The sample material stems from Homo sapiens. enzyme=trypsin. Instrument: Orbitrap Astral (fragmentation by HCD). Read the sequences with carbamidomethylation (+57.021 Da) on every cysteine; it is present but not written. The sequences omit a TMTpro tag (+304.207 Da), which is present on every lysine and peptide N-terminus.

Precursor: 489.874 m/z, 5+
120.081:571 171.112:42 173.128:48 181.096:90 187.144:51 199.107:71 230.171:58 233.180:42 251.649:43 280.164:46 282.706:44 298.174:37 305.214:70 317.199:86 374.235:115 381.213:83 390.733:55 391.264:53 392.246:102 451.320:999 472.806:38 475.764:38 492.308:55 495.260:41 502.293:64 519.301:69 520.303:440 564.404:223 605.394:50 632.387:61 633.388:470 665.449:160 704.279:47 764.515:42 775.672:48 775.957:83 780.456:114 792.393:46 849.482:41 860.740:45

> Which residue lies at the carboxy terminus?
The residue is lysine (K).

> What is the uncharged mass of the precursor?
In daltons, 2444.334, from (m/z − 1.00728) × 5.

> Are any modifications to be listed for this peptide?
No reportable modification.

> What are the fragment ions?
ion	m/z
y1+	451.320
y2+	564.404
y2++	282.706
y3+	665.449
y4+	764.515
b1+	392.246
b2+	520.303
b3+	633.388
b4+	780.456
y6-H2O++	472.806
b2-H2O+	502.293
b5-H2O+	849.482
a2+	492.308
a3+	605.394
PT-CO internal	171.112
PT-H2O internal	181.096
PT internal	199.107
PTV-H2O internal	280.164
PTV internal	298.174
F immonium	120.081
intact tag	305.214

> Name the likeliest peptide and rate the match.
SQIFSTASDNQPTVTIK (99%)

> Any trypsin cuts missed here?
There are none.